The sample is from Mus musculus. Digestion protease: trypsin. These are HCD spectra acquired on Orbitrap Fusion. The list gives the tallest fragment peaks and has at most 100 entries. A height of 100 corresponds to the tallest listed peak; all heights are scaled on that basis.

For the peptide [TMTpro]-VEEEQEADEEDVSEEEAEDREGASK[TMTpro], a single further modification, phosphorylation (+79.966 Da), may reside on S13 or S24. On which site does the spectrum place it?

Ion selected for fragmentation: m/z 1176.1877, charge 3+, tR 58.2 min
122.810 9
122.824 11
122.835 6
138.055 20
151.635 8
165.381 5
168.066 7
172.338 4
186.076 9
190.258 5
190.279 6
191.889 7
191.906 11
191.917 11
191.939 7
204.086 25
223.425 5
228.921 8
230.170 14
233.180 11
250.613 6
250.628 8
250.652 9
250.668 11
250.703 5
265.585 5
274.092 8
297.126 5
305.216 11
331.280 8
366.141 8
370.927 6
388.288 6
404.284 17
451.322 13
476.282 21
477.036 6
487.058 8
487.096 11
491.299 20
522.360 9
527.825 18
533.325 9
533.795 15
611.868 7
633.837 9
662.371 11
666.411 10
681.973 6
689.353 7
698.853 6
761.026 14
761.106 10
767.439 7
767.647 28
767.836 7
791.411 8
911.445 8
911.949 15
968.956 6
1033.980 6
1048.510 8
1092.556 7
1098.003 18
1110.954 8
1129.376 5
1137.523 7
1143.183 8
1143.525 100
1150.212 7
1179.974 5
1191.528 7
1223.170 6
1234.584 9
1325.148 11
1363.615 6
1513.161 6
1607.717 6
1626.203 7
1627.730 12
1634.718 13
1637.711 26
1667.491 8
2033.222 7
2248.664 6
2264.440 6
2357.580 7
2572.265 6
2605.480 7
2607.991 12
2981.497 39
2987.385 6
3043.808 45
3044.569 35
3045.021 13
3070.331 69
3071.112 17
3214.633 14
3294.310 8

The site of modification is S13; the peptide is [TMTpro]-VEEEQEADEEDVS[Phospho]EEEAEDREGASK[TMTpro]. Compatible with y6 2+ at 476.282, y7 2+ at 533.795 and y4 at 666.411: S13. Not compatible: S24.

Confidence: high
Assignments:
1143.525	precursor-H3PO4 3+
476.282	y6 2+
1098.003	y17-H3PO4 2+
404.284	b1
533.795	y7 2+
911.949	y14-H3PO4 2+ isotope
451.322	y1
662.371	b3
305.216	tag ion
666.411	y4
1234.584	b8
533.325	b2
633.837	y9 2+
1048.510	b6
911.445	y14-H3PO4 2+
791.411	b4
689.353	y10-H2O 2+
1363.615	b9
1513.161	y24-H3PO4 2+
968.956	y15-H3PO4 2+